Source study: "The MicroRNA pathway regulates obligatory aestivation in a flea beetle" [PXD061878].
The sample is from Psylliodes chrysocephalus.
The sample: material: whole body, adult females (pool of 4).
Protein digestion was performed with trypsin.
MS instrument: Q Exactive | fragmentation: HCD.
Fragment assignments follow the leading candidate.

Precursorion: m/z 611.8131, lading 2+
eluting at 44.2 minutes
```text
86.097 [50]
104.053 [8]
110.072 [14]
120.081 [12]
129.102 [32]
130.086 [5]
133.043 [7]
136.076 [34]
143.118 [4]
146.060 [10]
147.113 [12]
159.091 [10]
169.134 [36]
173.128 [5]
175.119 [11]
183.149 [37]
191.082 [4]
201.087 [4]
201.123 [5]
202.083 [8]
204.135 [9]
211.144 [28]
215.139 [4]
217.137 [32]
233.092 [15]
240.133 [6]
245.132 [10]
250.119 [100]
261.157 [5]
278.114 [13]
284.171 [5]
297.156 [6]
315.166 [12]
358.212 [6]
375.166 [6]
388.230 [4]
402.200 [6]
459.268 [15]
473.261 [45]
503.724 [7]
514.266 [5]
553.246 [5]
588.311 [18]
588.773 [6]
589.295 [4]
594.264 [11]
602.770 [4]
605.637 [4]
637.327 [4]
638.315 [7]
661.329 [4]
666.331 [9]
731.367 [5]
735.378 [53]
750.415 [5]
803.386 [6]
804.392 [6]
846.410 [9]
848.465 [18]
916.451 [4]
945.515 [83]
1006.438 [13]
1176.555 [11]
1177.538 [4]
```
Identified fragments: imm L/I 86.10, imm F 120.08, imm Y 136.08, y1+ 175.12, int PL-CO 183.15, int EA 201.09, int PL 211.14, a2+ 250.12, b2+ 278.11, int PLF 358.21, b3+ 375.17, y3+ 388.23, y4+ 459.27, y8++ 473.26, y5+ 588.31, y6+ 735.38, y7+ 848.47, b8-H2O+ 916.45, y8+ 945.52
Ranking: {"NYPLFEAVNR": "high"}
Modifications: none | Chemical formula: C56H83N15O16 | Explained intensity: 58% | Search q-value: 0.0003 | Neutral mass: 1221.612 Da